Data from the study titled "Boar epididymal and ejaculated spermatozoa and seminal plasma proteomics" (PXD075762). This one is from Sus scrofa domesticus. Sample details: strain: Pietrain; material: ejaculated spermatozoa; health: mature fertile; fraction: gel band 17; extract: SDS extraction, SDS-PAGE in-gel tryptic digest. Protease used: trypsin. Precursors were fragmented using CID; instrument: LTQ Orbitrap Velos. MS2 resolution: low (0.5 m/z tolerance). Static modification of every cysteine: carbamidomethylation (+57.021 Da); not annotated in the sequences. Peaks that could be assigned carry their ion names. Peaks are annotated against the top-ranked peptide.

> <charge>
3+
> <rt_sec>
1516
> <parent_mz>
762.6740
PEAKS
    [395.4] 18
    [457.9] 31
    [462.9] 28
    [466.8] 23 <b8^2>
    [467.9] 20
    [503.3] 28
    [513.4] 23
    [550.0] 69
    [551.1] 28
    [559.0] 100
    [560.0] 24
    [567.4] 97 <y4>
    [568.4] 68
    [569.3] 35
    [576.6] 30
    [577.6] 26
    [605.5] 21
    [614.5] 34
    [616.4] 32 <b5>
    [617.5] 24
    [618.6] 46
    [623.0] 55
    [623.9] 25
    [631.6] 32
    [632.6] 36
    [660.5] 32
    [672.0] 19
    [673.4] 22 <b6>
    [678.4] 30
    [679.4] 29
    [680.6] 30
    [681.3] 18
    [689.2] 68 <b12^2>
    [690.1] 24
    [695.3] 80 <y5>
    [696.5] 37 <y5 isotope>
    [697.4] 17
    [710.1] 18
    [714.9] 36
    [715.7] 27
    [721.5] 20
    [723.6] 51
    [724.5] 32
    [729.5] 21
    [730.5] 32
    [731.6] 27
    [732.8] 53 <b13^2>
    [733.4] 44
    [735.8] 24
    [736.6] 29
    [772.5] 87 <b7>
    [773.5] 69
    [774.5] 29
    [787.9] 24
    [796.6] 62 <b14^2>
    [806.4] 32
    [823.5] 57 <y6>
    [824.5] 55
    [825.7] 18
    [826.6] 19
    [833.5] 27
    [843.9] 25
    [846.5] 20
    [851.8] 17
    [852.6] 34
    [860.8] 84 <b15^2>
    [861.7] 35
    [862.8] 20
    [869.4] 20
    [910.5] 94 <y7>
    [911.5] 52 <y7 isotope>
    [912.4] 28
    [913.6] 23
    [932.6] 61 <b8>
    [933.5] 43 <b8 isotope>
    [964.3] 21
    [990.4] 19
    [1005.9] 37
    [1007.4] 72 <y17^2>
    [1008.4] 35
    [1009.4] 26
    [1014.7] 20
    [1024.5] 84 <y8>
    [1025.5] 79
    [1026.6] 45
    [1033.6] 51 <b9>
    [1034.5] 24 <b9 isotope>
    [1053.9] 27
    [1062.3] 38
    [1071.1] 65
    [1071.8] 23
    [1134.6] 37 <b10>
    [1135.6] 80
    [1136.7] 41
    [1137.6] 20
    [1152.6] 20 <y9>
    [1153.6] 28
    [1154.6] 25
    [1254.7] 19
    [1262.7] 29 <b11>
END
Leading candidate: CLRGEGVCTTQNSQQCM(ox)LK
Reliability: 99%
Next best: none close
Modifications: oxidation on M17
Theoretical neutral mass: 2285.0021 Da
Precursor error: -0.8 ppm
Backbone bonds with an ion: 12 of 18
Precursor neutral mass: 2285.000 Da